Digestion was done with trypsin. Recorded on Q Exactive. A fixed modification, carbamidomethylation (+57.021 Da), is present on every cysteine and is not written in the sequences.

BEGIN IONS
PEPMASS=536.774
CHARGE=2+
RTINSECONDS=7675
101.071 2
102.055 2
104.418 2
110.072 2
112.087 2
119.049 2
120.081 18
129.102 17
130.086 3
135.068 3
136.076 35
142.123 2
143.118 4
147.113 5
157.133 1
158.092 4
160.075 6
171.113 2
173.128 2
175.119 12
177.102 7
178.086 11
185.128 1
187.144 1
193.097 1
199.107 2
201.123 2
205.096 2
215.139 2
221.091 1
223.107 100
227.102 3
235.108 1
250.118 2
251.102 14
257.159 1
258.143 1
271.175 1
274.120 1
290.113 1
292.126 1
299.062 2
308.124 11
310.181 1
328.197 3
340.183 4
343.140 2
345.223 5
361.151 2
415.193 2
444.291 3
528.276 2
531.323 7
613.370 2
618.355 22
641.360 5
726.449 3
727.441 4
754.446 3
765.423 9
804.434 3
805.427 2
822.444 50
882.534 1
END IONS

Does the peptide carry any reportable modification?
No.

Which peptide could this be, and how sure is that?
  SYGFSSVGLR - very high

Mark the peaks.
{"175.119": "y_1", "345.223": "y_3", "444.291": "y_4", "531.323": "y_5", "618.355": "y_6", "765.423": "y_7", "822.444": "y_8", "251.102": "b_2", "308.124": "b_3", "158.092": "y_1-NH3", "271.175": "y_2-NH3", "328.197": "y_3-NH3", "257.159": "y_5-H2O++", "804.434": "y_8-H2O", "290.113": "b_3-H2O", "223.107": "a_2", "143.118": "int. GL-CO", "171.113": "int. GL", "177.102": "int. GF-CO", "193.097": "int. YG-CO", "205.096": "int. GF", "221.091": "int. YG", "235.108": "int. FS", "274.120": "int. GFS-H2O", "292.126": "int. GFS", "112.087": "R-NH3 immonium", "120.081": "F immonium", "136.076": "Y immonium"}
Likely also present: REELLIKPELLQK (3+, m/z 536.99): y_1 147.113, b_3 415.193, b_4 528.276, b_5 641.360, b_6 754.446, b_7 882.534